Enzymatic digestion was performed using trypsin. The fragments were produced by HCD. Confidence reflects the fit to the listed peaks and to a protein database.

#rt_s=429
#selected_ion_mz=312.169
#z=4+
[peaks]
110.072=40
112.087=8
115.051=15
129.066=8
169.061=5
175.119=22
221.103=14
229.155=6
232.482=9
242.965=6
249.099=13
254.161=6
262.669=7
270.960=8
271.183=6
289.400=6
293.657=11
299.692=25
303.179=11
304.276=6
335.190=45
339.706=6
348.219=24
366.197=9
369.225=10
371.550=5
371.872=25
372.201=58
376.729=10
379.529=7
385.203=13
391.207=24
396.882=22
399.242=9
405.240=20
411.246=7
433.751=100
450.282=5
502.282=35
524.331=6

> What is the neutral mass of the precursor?
Subtract 1.00728 from the m/z and multiply the result by 4: 1244.647 Da.

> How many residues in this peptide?
Peptide length = 13 residues.

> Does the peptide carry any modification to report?
Negative.

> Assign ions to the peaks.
{"y9 2+": 433.751, "y10 3+": 335.190, "imm. H": 110.072, "y10 2+": 502.282, "y5 2+": 299.692, "y6 2+": 348.219, "y1": 175.119, "y12 3+": 396.882, "y8 2+": 405.240, "b2": 115.051, "y7 2+": 376.729, "y6 3+": 232.482, "imm. R-NH3": 112.087, "y4-NH3 2+": 262.669, "y4-NH3": 524.331, "y6-NH3 2+": 339.706, "y4 2+": 271.183}

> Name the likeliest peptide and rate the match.
GGQHGGGPGPLRR (confident)

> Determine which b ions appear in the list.
b2.

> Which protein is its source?
Zinc finger protein ZXDC (ZXDC, Q2QGD7), residues 14 to 26.

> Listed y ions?
y1, y4, y5, y6, y7, y8, y9, y10 and y12.